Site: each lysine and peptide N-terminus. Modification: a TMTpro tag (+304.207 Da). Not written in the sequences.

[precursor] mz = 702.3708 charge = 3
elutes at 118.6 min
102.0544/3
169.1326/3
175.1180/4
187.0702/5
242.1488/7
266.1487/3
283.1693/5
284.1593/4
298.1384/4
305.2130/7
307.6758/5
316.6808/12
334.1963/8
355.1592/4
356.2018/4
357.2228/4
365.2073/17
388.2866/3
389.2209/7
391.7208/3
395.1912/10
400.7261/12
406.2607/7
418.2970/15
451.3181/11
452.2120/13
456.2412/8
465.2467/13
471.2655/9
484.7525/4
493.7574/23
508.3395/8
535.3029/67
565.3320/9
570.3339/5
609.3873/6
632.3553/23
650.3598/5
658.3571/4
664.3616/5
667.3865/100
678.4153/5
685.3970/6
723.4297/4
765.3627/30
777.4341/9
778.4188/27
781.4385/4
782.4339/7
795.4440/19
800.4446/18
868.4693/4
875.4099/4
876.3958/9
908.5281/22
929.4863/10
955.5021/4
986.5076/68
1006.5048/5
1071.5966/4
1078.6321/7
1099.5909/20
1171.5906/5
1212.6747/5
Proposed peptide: TEPPAEGLLQPVNLS[+79.9663]R
Match confidence: highly likely
Elemental formula: C83[13C]7H151N22[15N]2O31P
Monoisotopic mass: 2104.0890 Da
Precursor error: +0.7 ppm
Precursor neutral mass: 2104.091 Da
Order not fixed by the main ion series: P4-A5, P11-S15
Interpreted peaks: 102.05: E immonium, 175.12: y_1, 187.07: internal EG, 242.15: internal LQ, 266.15: internal PPA, 298.14: internal PAE, 305.21: intact tag, 334.20: y_6-H3PO4²⁺, 355.16: internal PAEG, 357.22: y_3-H3PO4, 395.19: internal EPPA, 406.26: b_1, 452.21: internal PPAEG, 471.27: y_4-H3PO4, 535.30: b_2, 570.33: y_5-H3PO4, 632.36: b_3, 667.39: y_6-H3PO4, 765.36: y_6, 782.43: b_5-H2O, 795.44: y_7-H3PO4, 800.44: b_5, 875.41: y_7-H2O, 876.40: y_7-NH3, 908.53: y_8-H3PO4, 929.49: b_6, 986.51: b_7, 1006.50: y_8, 1071.60: a_8, 1078.63: y_10-H3PO4, 1099.59: b_8, 1212.67: b_9

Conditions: The peptides result from digestion with trypsin. Ion dissociation was performed by HCD.